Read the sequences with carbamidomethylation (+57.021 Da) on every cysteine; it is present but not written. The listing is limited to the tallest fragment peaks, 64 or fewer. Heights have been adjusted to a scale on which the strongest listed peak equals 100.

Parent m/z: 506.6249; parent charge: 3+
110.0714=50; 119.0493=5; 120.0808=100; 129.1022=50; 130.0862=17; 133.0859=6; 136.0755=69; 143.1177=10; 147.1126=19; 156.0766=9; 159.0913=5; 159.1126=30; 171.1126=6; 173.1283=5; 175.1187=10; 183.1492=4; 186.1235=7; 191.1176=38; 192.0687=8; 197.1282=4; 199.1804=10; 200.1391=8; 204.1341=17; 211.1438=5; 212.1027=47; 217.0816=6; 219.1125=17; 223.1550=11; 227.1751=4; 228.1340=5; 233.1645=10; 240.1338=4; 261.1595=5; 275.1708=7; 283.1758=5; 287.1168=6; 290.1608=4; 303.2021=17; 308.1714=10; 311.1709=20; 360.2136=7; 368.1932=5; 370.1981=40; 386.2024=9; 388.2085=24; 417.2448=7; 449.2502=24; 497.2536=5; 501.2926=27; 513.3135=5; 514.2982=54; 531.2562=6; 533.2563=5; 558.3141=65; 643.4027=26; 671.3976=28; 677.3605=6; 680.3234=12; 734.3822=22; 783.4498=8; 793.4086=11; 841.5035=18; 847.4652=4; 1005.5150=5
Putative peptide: HIHIGLIGYPNVGK
Match confidence: 0.99
Other possibilities: nothing close
Mods: none
Theoretical neutral mass: 1516.8514 Da
Mass error: +0.9 ppm
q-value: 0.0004
Measured neutral mass: 1516.853 Da
Residues the ladder does not order: H1-H3
Annotation:
- y1 +K, 147.1126
- y2 +G, 204.1341
- y3 +V, 303.2021
- y4 +N, 417.2448
- y5 +P, 514.2982
- y6 +Y, 677.3605
- y7 +G, 734.3822
- y8 +I, 847.4652
- b3 +HIH, 388.2085
- b4 +I, 501.2926
- b5 +G, 558.3141
- b6 +L, 671.3976
- b8 +IG, 841.5035
- y1-H2O, 129.1022
- y1-NH3, 130.0862
- y2-H2O, 186.1235
- b3-H2O, 370.1981
- a2, 223.1550
- a3, 360.2136
- a6, 643.4027
- internal IG-CO, 143.1177
- internal IG, 171.1126
- internal LI-CO, 199.1804
- internal PN, 212.1027
- internal LI, 227.1751
- internal HIG, 308.1714
- internal PNV, 311.1709
- internal PNVG, 368.1932
- immonium H, 110.0714
- immonium Y, 136.0755

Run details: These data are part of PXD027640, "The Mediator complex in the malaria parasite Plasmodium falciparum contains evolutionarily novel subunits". The sample material stems from Plasmodium falciparum 3D7. Co-immunoprecipitation of HA-tagged PfMed31 from P. falciparum 3D7 parasites; bound proteins analysed by LC-MS/MS on a Q Exactive. The sample: strain: 3D7; genotype: PfMed31 HA-tagged; treatment: bait: PfMed31-HA. Proteolytic enzyme: trypsin. MS/MS acquired on Q Exactive.